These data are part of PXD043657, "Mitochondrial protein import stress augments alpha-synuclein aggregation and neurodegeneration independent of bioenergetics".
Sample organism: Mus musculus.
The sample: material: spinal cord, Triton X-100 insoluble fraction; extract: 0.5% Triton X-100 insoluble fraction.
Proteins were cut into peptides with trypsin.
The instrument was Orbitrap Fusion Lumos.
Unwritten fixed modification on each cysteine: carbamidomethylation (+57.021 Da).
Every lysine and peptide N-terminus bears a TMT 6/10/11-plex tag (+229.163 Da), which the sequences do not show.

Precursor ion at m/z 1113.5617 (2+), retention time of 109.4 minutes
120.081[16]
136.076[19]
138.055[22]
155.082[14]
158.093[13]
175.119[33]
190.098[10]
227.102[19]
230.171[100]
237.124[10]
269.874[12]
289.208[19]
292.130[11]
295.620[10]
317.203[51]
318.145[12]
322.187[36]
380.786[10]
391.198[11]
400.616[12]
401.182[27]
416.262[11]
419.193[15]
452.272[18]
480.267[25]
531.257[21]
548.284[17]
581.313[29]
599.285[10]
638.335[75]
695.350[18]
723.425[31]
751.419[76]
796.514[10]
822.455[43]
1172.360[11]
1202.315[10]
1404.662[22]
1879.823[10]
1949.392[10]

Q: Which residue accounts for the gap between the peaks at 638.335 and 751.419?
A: The peaks are 113.084 apart, matching leucine or isoleucine (L/I) with residue mass 113.084.

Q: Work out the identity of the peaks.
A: 175.119: y1 +R, 322.187: y2 +F, 548.284: y4 +PE, 695.350: y5 +F, 1404.662: y11, 317.203: b1 +S, 480.267: b2 +Y, 581.313: b3 +T, 638.335: b4 +G, 751.419: b5 +L, 822.455: b6 +A, 158.093: y1-NH3, 531.257: y4-NH3, 289.208: a1, 452.272: a2, 723.425: a5, 155.082: internal PG, 227.102: internal PE, 292.130: internal YQ, 318.145: internal PGY, 419.193: internal PGYT, 120.081: imm F, 136.076: imm Y, 230.171: tag ion

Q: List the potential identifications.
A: SYTGLAPGYTYQFPEFR
Probability: 0.99

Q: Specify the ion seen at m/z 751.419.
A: The signal at m/z 751.419 corresponds to b5, namely the first 5 residues (SYTGL), charge 1+.

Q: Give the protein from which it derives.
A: RNA-binding protein Musashi homolog 1 (Msi1, Q61474), residues 231 to 247.